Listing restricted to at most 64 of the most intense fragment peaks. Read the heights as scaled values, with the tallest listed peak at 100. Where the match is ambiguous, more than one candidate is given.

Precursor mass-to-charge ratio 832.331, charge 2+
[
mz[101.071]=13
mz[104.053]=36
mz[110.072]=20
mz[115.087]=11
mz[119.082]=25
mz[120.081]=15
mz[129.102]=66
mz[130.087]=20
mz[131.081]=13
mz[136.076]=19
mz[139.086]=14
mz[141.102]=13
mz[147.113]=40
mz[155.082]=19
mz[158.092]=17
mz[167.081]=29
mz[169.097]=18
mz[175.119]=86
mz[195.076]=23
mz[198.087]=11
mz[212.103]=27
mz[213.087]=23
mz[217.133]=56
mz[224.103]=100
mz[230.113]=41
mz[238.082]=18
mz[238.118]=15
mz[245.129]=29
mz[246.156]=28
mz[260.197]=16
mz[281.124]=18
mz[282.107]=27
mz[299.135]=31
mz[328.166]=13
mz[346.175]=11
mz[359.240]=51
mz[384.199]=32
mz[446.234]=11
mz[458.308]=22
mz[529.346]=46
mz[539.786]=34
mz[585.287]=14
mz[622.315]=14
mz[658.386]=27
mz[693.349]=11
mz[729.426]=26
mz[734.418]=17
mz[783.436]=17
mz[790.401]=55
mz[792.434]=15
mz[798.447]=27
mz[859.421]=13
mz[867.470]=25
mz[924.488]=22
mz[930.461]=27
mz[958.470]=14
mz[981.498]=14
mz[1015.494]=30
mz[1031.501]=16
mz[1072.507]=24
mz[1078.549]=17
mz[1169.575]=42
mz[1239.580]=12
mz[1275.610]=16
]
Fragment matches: 101.071 (imm(Q)); 158.092 (y1-NH3); 175.119 (y1); 212.103 (b2-H2O); 213.087 (b2-NH3); 230.113 (b2); 246.156 (y2); 299.135 (b3-H3PO4); 359.240 (y3); 458.308 (y4); 529.346 (y5); 585.287 (y12-H3PO4^2); 658.386 (y6); 729.426 (y7); 798.447 (y8-H3PO4); 958.470 (y9-H3PO4); 1015.494 (y10-H3PO4); 1169.575 (y12-H3PO4)
Call: TQS[Phospho]PGGC[Carbamidomethyl]S[Phospho]AEAVLAR
Conf.: firm, 99%
Calculated mass: 1662.6474 Da; Share of listed intensity explained: 34%; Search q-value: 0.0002; Source protein: Protein HEXIM2 (HEXIM2, Q96MH2); Residues: 74-88; Taxon: Homo sapiens; Precursor neutral mass: 1662.647 Da

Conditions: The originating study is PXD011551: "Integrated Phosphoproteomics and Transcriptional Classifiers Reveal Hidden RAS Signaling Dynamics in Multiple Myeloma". Species of origin: Homo sapiens. Experimental condition: health: multiple myeloma; strain: MM.1S; extract: phosphopeptide enrichment (Fe3+-IMAC). Cleavage enzyme: trypsin. Note that the data were acquired on Q Exactive Plus with HCD fragmentation.